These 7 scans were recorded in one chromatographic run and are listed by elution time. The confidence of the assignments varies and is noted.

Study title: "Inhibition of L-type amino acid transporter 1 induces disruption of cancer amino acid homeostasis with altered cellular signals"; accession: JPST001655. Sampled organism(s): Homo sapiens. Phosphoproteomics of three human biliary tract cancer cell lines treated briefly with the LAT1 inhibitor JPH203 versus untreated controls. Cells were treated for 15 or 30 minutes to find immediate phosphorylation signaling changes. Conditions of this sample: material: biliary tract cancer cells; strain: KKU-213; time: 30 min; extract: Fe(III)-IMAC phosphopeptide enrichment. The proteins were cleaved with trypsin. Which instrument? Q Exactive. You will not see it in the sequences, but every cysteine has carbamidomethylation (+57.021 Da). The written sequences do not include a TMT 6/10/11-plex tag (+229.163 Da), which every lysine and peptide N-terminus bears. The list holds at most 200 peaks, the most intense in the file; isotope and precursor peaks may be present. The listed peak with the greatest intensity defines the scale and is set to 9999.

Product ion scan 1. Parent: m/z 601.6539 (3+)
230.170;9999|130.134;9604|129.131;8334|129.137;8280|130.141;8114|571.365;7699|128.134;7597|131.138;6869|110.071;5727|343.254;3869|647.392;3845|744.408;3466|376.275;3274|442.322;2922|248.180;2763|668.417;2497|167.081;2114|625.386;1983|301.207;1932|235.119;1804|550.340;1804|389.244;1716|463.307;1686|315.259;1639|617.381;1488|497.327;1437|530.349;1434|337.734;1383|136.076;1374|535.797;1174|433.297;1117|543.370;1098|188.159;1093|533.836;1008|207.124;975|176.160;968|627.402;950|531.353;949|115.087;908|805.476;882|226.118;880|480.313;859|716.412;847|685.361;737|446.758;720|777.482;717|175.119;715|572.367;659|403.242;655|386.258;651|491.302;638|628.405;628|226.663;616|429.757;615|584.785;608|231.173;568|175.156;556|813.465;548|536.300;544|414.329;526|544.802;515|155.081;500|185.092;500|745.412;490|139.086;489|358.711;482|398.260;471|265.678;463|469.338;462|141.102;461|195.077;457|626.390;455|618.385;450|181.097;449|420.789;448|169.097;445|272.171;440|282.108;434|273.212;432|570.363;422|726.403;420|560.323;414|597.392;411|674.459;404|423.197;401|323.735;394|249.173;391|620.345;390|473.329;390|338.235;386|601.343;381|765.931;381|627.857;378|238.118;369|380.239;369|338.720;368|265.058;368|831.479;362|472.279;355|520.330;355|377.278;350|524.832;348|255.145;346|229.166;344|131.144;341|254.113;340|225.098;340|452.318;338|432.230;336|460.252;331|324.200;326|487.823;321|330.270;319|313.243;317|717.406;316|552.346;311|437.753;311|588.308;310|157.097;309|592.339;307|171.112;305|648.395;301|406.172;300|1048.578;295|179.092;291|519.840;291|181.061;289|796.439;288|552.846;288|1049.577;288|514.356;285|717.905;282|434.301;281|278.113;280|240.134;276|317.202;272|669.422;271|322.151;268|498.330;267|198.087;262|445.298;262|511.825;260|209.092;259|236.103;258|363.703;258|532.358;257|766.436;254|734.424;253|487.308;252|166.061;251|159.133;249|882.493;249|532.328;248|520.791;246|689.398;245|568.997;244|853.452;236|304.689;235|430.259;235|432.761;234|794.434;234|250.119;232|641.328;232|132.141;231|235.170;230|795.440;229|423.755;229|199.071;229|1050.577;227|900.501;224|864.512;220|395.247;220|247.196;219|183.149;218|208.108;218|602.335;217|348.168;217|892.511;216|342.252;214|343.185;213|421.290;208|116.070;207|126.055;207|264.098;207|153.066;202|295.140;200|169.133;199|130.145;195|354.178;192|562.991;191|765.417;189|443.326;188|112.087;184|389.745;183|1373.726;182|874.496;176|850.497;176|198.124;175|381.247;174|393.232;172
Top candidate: LVEPHS[+79.9663]PSPSSK, probability 70%; else LVEPHSPS[+79.9663]PSSK, probability 30%
The peaks do not settle the modification site.
Interpreted peaks, taking the likeliest candidate:
imm(H): 110.071
reporter ion: 128.134
reporter ion: 129.131
reporter ion: 129.137
reporter ion: 130.134
reporter ion: 130.141
reporter ion: 130.145
reporter ion: 131.138
reporter ion: 131.144
reporter ion+i: 132.141
intact tag: 230.170
intact tag+i: 231.173
a1: 315.259
y4²⁺: 324.200
b1: 343.254
y5-H2O²⁺: 358.711
y1: 376.275
y1+i: 377.278
b5²⁺: 403.242
a2: 414.329
b6-H3PO4²⁺: 437.753
b2: 442.322
b2+i: 443.326
y2-H2O: 445.298
y2: 463.307
y3-H2O: 532.328
a3: 543.370
y3: 550.340
precursor-H3PO4³⁺: 568.997
b3: 571.365
b3+i: 572.367
y4: 647.392
y4+i: 648.395
b4: 668.417
b4+i: 669.422
y5-H2O: 716.412
y5: 734.424
a5: 777.482
b5: 805.476
y6-H2O: 813.465
y6: 831.479
b6-H3PO4: 874.496
y7-H3PO4: 900.501

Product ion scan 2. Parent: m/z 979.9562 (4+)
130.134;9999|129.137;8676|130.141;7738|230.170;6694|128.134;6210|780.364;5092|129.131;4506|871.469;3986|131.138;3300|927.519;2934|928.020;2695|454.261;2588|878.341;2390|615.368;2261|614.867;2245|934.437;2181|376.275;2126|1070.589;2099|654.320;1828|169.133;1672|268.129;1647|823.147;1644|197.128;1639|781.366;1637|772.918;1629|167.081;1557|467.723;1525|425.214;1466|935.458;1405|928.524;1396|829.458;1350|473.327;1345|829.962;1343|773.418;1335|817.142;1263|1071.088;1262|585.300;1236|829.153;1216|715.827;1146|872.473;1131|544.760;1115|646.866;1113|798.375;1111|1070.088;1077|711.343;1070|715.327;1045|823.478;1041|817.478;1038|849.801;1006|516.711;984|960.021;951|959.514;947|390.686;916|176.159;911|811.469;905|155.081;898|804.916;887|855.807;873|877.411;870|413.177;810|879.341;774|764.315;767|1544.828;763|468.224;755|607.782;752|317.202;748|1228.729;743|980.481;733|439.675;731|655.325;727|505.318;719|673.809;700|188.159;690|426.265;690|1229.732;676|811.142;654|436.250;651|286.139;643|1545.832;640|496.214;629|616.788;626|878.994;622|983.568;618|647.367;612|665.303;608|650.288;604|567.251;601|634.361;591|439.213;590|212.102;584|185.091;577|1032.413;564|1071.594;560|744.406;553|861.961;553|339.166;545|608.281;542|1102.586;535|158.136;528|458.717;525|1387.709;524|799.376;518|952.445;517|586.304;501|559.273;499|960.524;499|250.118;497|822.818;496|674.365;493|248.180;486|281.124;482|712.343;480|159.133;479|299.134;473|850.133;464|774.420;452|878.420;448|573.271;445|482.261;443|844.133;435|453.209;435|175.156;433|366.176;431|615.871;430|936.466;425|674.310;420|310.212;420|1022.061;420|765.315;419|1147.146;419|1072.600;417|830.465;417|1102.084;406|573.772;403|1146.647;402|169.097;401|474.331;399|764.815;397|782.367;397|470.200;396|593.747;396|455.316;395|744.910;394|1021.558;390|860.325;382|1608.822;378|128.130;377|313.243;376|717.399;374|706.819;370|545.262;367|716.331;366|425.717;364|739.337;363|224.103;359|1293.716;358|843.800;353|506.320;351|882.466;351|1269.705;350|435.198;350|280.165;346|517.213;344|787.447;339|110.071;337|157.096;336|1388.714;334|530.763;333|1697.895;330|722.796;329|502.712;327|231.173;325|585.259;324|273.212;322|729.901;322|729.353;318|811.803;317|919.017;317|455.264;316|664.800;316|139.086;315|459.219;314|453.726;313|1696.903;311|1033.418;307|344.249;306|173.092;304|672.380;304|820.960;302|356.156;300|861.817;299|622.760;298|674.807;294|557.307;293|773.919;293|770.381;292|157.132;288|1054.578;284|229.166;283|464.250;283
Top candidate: SHMS[+79.9663]GS[+79.9663]PGPGGSNTAPSTPVIGGSDKPGM[+15.9949]EEK, probability 95%
Interpreted peaks:
imm(H): 110.071
reporter ion: 128.130
reporter ion: 128.134
reporter ion: 129.131
reporter ion: 129.137
reporter ion: 130.134
reporter ion: 130.141
reporter ion: 131.138
int. GPG: 212.102
intact tag: 230.170
intact tag+i: 231.173
int. PST-H2O: 268.129
int. PST: 286.139
int. PGGS: 299.134
int. PVI: 310.212
b1: 317.202
int. PGPGG: 366.176
y1: 376.275
int. PGGSN: 413.177
a2: 426.265
b2-H2O: 436.250
b6-H3PO4²⁺: 439.675
int. PGPGGS: 453.209
b2: 454.261
b2+i: 455.264
int. PSTPV: 482.261
y2: 505.318
y2+i: 506.320
b8-H3PO4²⁺: 516.711
b8-H3PO4²⁺+i: 517.213
a3: 557.307
b3: 585.300
b3+i: 586.304
b10-H3PO4²⁺: 593.747
y7-CH4SO²⁺: 614.867
y7-CH4SO²⁺+i: 615.368
y7-CH4SO²⁺+2i: 615.871
y3: 634.361
y7²⁺: 646.866
y7²⁺+i: 647.367
b4-H3PO4: 654.320
b4-H3PO4+i: 655.325
b5-H3PO4: 711.343
b5-H3PO4+i: 712.343
y4-CH4SO: 717.399
b13-H3PO4²⁺: 722.796
y11-CH4SO²⁺: 772.918
y11-CH4SO²⁺+i: 773.418
y11-CH4SO²⁺+2i: 773.919
y5-CH4SO: 774.420
y11²⁺: 804.916
y6-CH4SO: 871.469
y6-CH4SO+i: 872.473
b6-H3PO4: 878.341
b6-H3PO4+i: 879.341
y14-CH4SO²⁺: 927.519
y14-CH4SO²⁺+i: 928.020
y14-CH4SO²⁺+2i: 928.524
y14²⁺: 959.514
y14²⁺+i: 960.021
y14²⁺+2i: 960.524
b8-H3PO4: 1032.413
b8-H3PO4+i: 1033.418
y17-CH4SO²⁺: 1070.088
y17-CH4SO²⁺+i: 1070.589
y17-CH4SO²⁺+2i: 1071.088
y17-CH4SO²⁺+3i: 1071.594
y17²⁺: 1102.084
y17²⁺+i: 1102.586
y7-CH4SO: 1228.729
y7-CH4SO+i: 1229.732
y11-CH4SO: 1544.828
y11-CH4SO+i: 1545.832
y11: 1608.822

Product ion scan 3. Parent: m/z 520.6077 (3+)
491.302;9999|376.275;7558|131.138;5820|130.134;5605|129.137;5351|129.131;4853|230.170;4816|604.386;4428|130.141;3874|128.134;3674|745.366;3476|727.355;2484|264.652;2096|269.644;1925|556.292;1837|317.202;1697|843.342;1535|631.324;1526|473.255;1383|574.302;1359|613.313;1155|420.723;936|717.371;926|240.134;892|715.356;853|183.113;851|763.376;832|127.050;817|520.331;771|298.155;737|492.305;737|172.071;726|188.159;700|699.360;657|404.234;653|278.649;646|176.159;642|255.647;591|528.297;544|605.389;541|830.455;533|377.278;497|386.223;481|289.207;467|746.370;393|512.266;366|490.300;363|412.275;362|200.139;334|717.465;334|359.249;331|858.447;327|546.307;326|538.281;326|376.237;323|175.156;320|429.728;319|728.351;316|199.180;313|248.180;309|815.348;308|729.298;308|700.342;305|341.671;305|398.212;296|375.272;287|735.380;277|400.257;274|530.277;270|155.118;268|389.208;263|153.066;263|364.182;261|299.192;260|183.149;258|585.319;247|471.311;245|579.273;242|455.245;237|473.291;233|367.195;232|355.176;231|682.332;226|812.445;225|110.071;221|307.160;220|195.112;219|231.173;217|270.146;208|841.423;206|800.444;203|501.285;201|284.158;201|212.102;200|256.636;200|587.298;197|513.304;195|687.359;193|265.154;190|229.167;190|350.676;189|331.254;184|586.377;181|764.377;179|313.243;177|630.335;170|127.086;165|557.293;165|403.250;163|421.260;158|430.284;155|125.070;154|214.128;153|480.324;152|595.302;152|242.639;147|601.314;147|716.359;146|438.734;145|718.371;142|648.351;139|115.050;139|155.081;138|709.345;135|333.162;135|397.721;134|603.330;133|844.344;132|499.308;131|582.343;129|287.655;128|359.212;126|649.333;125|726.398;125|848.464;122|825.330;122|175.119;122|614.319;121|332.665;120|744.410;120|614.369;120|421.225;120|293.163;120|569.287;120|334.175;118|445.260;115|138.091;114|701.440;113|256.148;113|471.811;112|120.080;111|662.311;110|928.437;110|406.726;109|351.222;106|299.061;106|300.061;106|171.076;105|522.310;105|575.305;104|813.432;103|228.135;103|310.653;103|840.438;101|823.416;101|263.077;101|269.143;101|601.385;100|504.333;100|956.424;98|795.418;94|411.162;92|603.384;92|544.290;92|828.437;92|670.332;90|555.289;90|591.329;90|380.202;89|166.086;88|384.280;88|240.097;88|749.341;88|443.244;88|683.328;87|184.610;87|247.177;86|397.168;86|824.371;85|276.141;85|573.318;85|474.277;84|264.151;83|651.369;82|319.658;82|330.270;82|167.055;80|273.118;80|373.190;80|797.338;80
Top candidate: SSS[+79.9663]TGNLLDK, probability 75%; else SSST[+79.9663]GNLLDK, probability 20%
The peaks do not settle the modification site.
Interpreted peaks, taking the likeliest candidate:
reporter ion: 128.134
reporter ion: 129.131
reporter ion: 129.137
reporter ion: 130.134
reporter ion: 130.141
reporter ion: 131.138
int. GN: 172.071
int. NL-CO: 200.139
int. NL: 228.135
intact tag: 230.170
intact tag+i: 231.173
int. TGN: 273.118
a1: 289.207
b1: 317.202
y1-NH3: 359.249
a2: 376.237
y1: 376.275
y1+i: 377.278
b2-H2O: 386.223
b2: 404.234
b3-H3PO4: 473.255
y2-H2O: 473.291
y2-NH3: 474.277
y2: 491.302
y2+i: 492.305
y9-H3PO4²⁺: 573.318
b4-H3PO4: 574.302
b4-H3PO4+i: 575.305
y3-H2O: 586.377
y3: 604.386
y3+i: 605.389
b5-H3PO4: 631.324
y4: 717.465
b5: 729.298
b6-H3PO4: 745.366
b6-H3PO4+i: 746.370
a6: 815.348
b6-H2O: 825.330
b6: 843.342
b6+i: 844.344
b7-H3PO4: 858.447
a7: 928.437
b7: 956.424

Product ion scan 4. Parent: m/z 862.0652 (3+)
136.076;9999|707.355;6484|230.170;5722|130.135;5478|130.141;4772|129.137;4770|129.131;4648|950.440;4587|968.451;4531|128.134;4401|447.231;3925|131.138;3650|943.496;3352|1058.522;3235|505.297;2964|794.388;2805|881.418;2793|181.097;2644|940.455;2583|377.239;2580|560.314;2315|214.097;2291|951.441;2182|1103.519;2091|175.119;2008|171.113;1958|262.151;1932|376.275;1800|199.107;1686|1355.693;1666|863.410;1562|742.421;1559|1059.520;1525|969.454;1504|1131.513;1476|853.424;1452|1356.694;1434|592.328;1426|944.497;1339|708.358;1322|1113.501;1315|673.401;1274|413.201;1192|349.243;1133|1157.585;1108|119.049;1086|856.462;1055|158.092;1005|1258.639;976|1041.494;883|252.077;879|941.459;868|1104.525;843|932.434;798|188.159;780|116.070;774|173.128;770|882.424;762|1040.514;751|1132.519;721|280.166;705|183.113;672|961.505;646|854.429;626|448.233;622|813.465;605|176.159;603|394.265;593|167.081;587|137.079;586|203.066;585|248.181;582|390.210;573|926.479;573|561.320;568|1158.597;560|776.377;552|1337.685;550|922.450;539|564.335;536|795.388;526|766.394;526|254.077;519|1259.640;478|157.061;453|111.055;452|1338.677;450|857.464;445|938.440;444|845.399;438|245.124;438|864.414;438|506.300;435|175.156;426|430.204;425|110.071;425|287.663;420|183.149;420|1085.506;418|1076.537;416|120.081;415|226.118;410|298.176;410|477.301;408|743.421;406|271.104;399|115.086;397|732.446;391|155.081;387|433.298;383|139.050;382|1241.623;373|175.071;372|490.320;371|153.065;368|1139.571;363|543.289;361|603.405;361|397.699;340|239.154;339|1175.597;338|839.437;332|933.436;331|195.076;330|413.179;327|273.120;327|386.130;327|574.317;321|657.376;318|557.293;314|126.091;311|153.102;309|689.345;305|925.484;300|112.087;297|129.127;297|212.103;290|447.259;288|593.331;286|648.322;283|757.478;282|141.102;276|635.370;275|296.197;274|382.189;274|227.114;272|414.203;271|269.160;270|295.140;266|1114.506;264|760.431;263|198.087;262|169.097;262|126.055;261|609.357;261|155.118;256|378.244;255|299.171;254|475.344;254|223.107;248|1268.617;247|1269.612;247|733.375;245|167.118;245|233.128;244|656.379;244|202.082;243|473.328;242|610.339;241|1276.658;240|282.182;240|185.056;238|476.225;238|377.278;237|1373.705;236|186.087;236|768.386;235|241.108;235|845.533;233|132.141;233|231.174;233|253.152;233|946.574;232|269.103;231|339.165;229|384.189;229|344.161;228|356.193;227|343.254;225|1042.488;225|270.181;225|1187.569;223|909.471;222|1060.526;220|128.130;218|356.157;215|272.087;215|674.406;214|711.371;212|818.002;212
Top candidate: FQSDSSSYPTVDSNS[+79.9663]LLGQSR, probability 95%
Interpreted peaks:
imm(R-NH3): 112.087
imm(F): 120.081
reporter ion: 128.130
reporter ion: 128.134
reporter ion: 129.127
reporter ion: 129.131
reporter ion: 129.137
reporter ion: 130.135
reporter ion: 130.141
reporter ion: 131.138
reporter ion+i: 132.141
imm(Y): 136.076
imm(Y)+i: 137.079
int. SS-H2O: 157.061
y1-NH3: 158.092
int. LG: 171.113
int. SS: 175.071
y1: 175.119
int. PT-H2O: 181.097
int. SD-H2O: 185.056
int. GQ: 186.087
int. PT: 199.107
int. SN: 202.082
int. SD: 203.066
intact tag: 230.170
intact tag+i: 231.174
y2-NH3: 245.124
y2: 262.151
int. GQS: 273.120
int. PTV-H2O: 280.166
int. PTV: 298.176
int. LGQ: 299.171
a1: 349.243
b1: 377.239
b1+i: 378.244
y3: 390.210
int. PTVD: 413.201
int. PTVD+i: 414.203
y4-NH3: 430.204
y4: 447.231
y4+i: 448.233
a2: 477.301
b2: 505.297
b2+i: 506.300
y5-NH3: 543.289
y5: 560.314
y5+i: 561.320
a3: 564.335
b3-H2O: 574.317
b3: 592.328
b3+i: 593.331
y6-NH3: 656.379
y6: 673.401
y6+i: 674.406
b4-H2O: 689.345
b4: 707.355
b4+i: 708.358
y7-H3PO4: 742.421
y7-H3PO4+i: 743.421
a5: 766.394
b5-H2O: 776.377
b5: 794.388
b5+i: 795.388
a6: 853.424
a6+i: 854.429
y8-H3PO4: 856.462
y8-H3PO4+i: 857.464
b6: 881.418
b6+i: 882.424
a7: 940.455
a7+i: 941.459
y9-H3PO4: 943.496
y9-H3PO4+i: 944.497
b7-H2O: 950.440
b7-H2O+i: 951.441
b7: 968.451
b7+i: 969.454
y10-H3PO4: 1058.522
y10-H3PO4+i: 1059.520
y10-H3PO4+2i: 1060.526
a8: 1103.519
a8+i: 1104.525
b8-H2O: 1113.501
b8-H2O+i: 1114.506
b8: 1131.513
b8+i: 1132.519
y11-H3PO4: 1157.585
y11-H3PO4+i: 1158.597
y12-H3PO4: 1258.639
y12-H3PO4+i: 1259.640
y13-H3PO4: 1355.693
y13-H3PO4+i: 1356.694

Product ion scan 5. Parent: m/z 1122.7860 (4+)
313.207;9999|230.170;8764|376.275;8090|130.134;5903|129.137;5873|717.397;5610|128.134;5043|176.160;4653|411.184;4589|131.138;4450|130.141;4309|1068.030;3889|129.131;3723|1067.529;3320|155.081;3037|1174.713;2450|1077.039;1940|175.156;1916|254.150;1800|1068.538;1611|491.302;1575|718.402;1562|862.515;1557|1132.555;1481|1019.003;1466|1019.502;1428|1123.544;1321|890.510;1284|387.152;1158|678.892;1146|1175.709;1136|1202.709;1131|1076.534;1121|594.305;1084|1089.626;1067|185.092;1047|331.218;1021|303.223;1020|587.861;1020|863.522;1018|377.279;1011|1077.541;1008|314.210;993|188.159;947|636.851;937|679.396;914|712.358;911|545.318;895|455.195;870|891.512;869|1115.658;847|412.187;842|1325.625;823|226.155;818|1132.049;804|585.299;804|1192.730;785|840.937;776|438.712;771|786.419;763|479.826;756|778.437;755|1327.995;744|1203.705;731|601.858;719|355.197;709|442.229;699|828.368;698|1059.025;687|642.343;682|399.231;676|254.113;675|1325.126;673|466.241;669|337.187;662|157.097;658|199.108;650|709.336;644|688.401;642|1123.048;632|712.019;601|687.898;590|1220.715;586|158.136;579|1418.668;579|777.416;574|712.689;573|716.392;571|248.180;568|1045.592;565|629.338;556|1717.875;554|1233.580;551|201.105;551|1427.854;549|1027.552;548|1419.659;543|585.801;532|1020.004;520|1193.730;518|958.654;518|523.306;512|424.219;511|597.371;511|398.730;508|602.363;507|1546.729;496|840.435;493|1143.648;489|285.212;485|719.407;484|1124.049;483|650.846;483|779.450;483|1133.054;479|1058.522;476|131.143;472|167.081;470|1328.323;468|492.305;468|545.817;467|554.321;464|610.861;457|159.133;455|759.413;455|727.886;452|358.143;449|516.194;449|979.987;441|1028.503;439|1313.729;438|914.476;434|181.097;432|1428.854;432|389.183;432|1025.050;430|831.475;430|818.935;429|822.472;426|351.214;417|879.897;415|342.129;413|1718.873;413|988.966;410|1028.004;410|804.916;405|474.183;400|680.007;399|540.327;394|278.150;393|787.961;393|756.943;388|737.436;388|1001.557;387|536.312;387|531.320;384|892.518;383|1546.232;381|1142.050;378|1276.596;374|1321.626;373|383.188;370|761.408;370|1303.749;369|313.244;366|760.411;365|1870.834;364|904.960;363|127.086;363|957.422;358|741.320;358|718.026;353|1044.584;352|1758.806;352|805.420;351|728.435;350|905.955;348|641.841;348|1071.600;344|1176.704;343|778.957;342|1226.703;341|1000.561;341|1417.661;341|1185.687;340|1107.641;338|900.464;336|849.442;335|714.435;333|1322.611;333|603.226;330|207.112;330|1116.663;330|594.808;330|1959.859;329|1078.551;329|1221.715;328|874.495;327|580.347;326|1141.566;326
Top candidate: T[+79.9663]PPRDLPTIPGVTSPSSDEPPMEASQSHLRNS[+79.9663]PEDK, probability 70%; else T[+79.9663]PPRDLPTIPGVTSPSSDEPPMEASQS[+79.9663]HLRNSPEDK, probability 10%; else T[+79.9663]PPRDLPTIPGVTSPSSDEPPMEAS[+79.9663]QSHLRNSPEDK, probability 5%
The peaks do not settle the modification site.
Interpreted peaks, taking the likeliest candidate:
reporter ion: 128.134
reporter ion: 129.131
reporter ion: 129.137
reporter ion: 130.134
reporter ion: 130.141
reporter ion: 131.138
reporter ion: 131.143
intact tag: 230.170
int. PGV: 254.150
int. DEP: 342.129
int. PPR: 351.214
int. PGVT: 355.197
int. PME: 358.143
y1: 376.275
y1+i: 377.279
a1: 383.188
int. PSSD: 387.152
b1: 411.184
b1+i: 412.187
b5²⁺: 438.712
int. PGVTS: 442.229
int. EPPM: 455.195
int. PPRD: 466.241
y2: 491.302
y2+i: 492.305
int. PSSDE: 516.194
b8-H3PO4²⁺: 545.318
b8-H3PO4²⁺+i: 545.817
b8-H2O²⁺: 585.299
b8-H2O²⁺+i: 585.801
b8²⁺: 594.305
b8²⁺+i: 594.808
b9-H3PO4²⁺: 601.858
b9-H3PO4²⁺+i: 602.363
b9-H2O²⁺: 641.841
b9²⁺: 650.846
b11-H3PO4²⁺: 678.892
b11-H3PO4²⁺+i: 679.396
y4: 717.397
y4+i: 718.402
y4+2i: 719.407
b11²⁺: 727.886
b12-H3PO4²⁺: 728.435
y11-H3PO4²⁺: 761.408
b12²⁺: 777.416
b5-H3PO4: 778.437
b13-H3PO4²⁺: 778.957
y5-H3PO4: 786.419
y12-H3PO4²⁺: 804.916
y12-H3PO4²⁺+i: 805.420
b13-H2O²⁺: 818.935
b14-H3PO4²⁺: 822.472
y13-H3PO4²⁺: 840.435
y13-H3PO4²⁺+i: 840.937
y6-H3PO4: 900.464
y14-H3PO4²⁺: 904.960
y16-H3PO4²⁺: 1019.003
y16-H3PO4²⁺+i: 1019.502
y16-H3PO4²⁺+2i: 1020.004
y17-H3PO4²⁺: 1067.529
y17-H3PO4²⁺+i: 1068.030
y17-H3PO4²⁺+2i: 1068.538
b8-H3PO4: 1089.626
y18-H3PO4²⁺: 1132.049
y18-H3PO4²⁺+i: 1132.555
y18-H3PO4²⁺+2i: 1133.054
b9-H3PO4: 1202.709
b9-H3PO4+i: 1203.705
y21-H3PO4²⁺: 1276.596
y22-H3PO4²⁺: 1325.126
y22-H3PO4²⁺+i: 1325.625

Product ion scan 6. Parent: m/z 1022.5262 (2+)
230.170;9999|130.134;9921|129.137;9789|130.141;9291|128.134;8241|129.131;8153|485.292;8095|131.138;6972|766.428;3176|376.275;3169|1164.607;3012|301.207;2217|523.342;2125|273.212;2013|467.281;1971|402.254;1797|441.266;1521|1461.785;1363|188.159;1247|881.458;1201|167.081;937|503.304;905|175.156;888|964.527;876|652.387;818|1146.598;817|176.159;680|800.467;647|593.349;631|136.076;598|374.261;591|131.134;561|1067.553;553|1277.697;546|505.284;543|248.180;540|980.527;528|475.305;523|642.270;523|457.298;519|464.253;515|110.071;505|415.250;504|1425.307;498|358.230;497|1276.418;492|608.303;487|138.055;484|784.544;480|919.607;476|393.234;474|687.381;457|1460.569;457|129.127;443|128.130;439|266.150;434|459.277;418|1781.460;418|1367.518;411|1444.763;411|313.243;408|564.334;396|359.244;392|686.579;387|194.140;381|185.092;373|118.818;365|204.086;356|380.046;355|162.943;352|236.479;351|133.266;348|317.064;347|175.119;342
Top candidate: ATT[+79.9663]PSLPSVDNEFK, probability 50%; else ATTPS[+79.9663]LPSVDNEFK, probability 45%
The peaks do not settle the modification site.
Interpreted peaks, taking the likeliest candidate:
reporter ion: 128.130
reporter ion: 128.134
reporter ion: 129.127
reporter ion: 129.131
reporter ion: 129.137
reporter ion: 130.134
reporter ion: 130.141
reporter ion: 131.134
reporter ion: 131.138
int. PS-H2O: 167.081
int. PS: 185.092
intact tag: 230.170
a1: 273.212
b1: 301.207
y1-NH3: 359.244
a2: 374.261
y1: 376.275
b2: 402.254
b3-H3PO4: 485.292
y2: 523.342
int. PSVDNE: 642.270
y3: 652.387
y4: 766.428
y5: 881.458
y6: 980.527
y7: 1067.553
y8-H2O: 1146.598
y8: 1164.607
y9: 1277.697
y11-NH3: 1444.763
y11: 1461.785

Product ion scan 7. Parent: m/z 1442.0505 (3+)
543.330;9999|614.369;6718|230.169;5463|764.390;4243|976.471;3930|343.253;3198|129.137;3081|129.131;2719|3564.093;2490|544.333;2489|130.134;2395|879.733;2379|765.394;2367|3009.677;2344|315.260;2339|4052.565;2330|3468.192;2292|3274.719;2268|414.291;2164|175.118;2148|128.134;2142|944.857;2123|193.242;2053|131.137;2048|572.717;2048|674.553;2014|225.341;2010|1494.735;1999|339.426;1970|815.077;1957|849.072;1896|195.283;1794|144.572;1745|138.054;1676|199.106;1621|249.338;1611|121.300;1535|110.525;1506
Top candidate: LAEAPSPAPTPSPTPVEDLGPQTSTSPGRLS[+79.9663]PDFAEELR, probability 20%; else LAEAPS[+79.9663]PAPTPSPTPVEDLGPQTSTSPGRLSPDFAEELR, probability 15%; else LAEAPSPAPTPSPTPVEDLGPQTSTS[+79.9663]PGRLSPDFAEELR, probability 5%; else LAEAPSPAPTPS[+79.9663]PTPVEDLGPQTSTSPGRLSPDFAEELR, probability 5%
The peaks do not settle the modification site.
Interpreted peaks, taking the likeliest candidate:
reporter ion: 128.134
reporter ion: 129.131
reporter ion: 129.137
reporter ion: 130.134
reporter ion: 131.137
y1: 175.118
int. PT: 199.106
intact tag: 230.169
a1: 315.260
b1: 343.253
b2: 414.291
b3: 543.330
b3+i: 544.333
b4: 614.369
y6: 764.390
y6+i: 765.394
y8: 976.471